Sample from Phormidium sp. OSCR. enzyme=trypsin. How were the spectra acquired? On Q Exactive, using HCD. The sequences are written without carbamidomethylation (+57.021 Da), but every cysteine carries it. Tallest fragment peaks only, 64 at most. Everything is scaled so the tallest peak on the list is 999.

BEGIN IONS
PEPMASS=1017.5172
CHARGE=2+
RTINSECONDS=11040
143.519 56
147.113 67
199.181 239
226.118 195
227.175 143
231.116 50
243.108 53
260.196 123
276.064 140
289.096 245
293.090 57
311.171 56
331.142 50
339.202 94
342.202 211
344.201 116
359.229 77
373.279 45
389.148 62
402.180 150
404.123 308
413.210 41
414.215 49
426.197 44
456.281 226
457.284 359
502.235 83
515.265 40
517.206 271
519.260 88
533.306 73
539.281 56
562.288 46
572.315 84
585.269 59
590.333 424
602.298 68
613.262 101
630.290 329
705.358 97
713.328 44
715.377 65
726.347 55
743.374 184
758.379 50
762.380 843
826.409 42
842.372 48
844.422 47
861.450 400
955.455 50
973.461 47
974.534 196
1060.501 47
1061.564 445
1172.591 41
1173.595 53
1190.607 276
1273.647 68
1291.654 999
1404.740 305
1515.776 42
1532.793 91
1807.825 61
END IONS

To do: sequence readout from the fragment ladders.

Neutral precursor mass: 2033.020 Da, from m/z 1017.5172 at charge 2+.

y series | from C-terminus | start H2O + H+ (19.018):
y1 147.113: +128.095 = K
y2 260.196: +113.083 = L/I
y3 373.279: +113.083 = L/I
y4 533.306: +160.027 = C(+57.02)
y5 590.333: +57.027 = G
y6 705.358: +115.025 = D
y7 762.380: +57.022 = G
y8 861.450: +99.070 = V
y9 974.534: +113.084 = L/I
y10 1061.564: +87.030 = S
y11 1190.607: +129.043 = E
y12 1291.654: +101.047 = T
y13 1404.740: +113.086 = L/I
y14 1532.793: +128.053 = Q
What remains between the final y ion and the whole peptide (MH+)? 501.23 = an unresolved gap

b fragments, read from the N-terminus, starting with one proton (1.007):
b2 227.175: +226.168 = tentatively L/I + L/I
b3 342.202: +115.027 = D
b4 502.235: +160.033 = C(+57.02)
b5 630.290: +128.055 = Q
b6 743.374: +113.084 = L/I
b7 844.422: +101.048 = T
b8 973.461: +129.039 = E
b9 1060.501: +87.040 = S

So far the sequence reads [gap 226.168]DCQLTESLVGDGCLLK, with masses in place of the unread parts. L = Leu or Ile.

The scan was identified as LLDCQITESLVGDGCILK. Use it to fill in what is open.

226.168: LL, 226.168 by calculation
Peptide mass: 2033.017 Da (calculated).

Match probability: 0.99
Assignments:
147.11  y1
199.18  a2
227.18  b2
260.20  y2
276.06  internal-DC
289.10  internal-CQ
331.14  internal-GCI
342.20  b3
373.28  y3
389.15  internal-LDC
402.18  internal-CQI
404.12  internal-DCQ
502.24  b4
517.21  internal-LDCQ
533.31  y4
590.33  y5
602.30  a5
613.26  b5-NH3
630.29  b5
705.36  y6
715.38  a6
726.35  b6-NH3
743.37  b6
762.38  y7
826.41  b7-H2O
844.42  b7
861.45  y8
955.46  b8-H2O
973.46  b8
974.53  y9
1060.50  b9
1061.56  y10
1172.59  y11-H2O
1173.60  y11-H2O iso1
1190.61  y11
1273.65  y12-H2O
1291.65  y12
1404.74  y13
1515.78  y14-NH3
1532.79  y14